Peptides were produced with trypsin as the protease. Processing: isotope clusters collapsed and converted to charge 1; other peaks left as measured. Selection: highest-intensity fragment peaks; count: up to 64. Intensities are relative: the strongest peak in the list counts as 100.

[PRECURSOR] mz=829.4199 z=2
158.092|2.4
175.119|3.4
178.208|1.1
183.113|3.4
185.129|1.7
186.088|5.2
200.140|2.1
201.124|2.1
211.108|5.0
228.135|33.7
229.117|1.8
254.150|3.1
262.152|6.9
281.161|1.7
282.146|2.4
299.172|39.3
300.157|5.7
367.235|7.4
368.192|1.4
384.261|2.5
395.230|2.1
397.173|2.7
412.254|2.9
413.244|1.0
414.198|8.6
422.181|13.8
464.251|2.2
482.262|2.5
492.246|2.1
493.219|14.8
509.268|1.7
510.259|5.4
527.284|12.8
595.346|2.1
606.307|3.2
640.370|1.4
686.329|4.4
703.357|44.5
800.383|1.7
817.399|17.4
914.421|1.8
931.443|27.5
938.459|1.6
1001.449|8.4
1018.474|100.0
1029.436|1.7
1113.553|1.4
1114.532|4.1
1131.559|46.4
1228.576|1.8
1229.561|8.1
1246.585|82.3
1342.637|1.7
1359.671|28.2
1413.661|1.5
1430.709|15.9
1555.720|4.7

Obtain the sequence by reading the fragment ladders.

From precursor m/z 829.4199 and charge 2+, the neutral mass comes to 1656.825 Da.

y fragments, read from the C-terminus, starting with one water and one proton (19.018):
y1 175.119: +156.101 = R
y2 262.152: +87.033 = S
y3 422.181: +160.029 = C(+57.02)
y4 493.219: +71.038 = A
y5 606.307: +113.088 = L/I
y6 703.357: +97.050 = P
y7 817.399: +114.042 = N
y8 931.443: +114.044 = N
y9 1018.474: +87.031 = S
y10 1131.559: +113.085 = L/I
y11 1246.585: +115.026 = D
y12 1359.671: +113.086 = L/I
y13 1430.709: +71.038 = A
The whole peptide (MH+) lies 227.12 above the last y ion, matching a gap that could be A + R, or L/I + N, or Q + V

b ions in order from the N-terminus, measured from a proton (1.007):
b2 228.135: +227.128 = a gap that could be A + R, or L/I + N, or Q + V
b3 299.172: +71.037 = A
b4 412.254: +113.082 = L/I
b5 527.284: +115.030 = D
b6 640.370: +113.086 = L/I

These steps get as far as (227.128 Da)ALDLSNNPLAC[Carbamidomethyl]SR, leaving the gaps open. Any L could be I.

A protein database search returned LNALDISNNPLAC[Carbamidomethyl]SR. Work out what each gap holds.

- LN: calculated 227.127, observed 227.128
Total: 1656.825 Da calculated, 1656.825 Da from the precursor.

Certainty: firm
Ions assigned: 158.092 is y_1-17; 175.119 is y_1; 183.113 is int IS-18; 185.129 is int AL; 186.088 is int NA; 200.140 is a_2; 201.124 is int IS; 211.108 is b_2-17; 228.135 is b_2; 229.117 is int LD; 262.152 is y_2; 281.161 is b_3-18; 282.146 is b_3-17; 299.172 is b_3; 300.157 is int ALD; 384.261 is a_4; 395.230 is b_4-17; 412.254 is b_4; 414.198 is int NALD; 422.181 is y_3; 493.219 is y_4; 509.268 is b_5-18; 510.259 is b_5-17; 527.284 is b_5; 606.307 is y_5; 640.370 is b_6; 686.329 is y_6-17; 703.357 is y_6; 817.399 is y_7; 914.421 is y_8-17; 931.443 is y_8; 938.459 is b_9-17; 1001.449 is y_9-17; 1018.474 is y_9; 1113.553 is y_10-18; 1114.532 is y_10-17; 1131.559 is y_10; 1228.576 is y_11-18; 1229.561 is y_11-17; 1246.585 is y_11; 1342.637 is y_12-17; 1359.671 is y_12; 1430.709 is y_13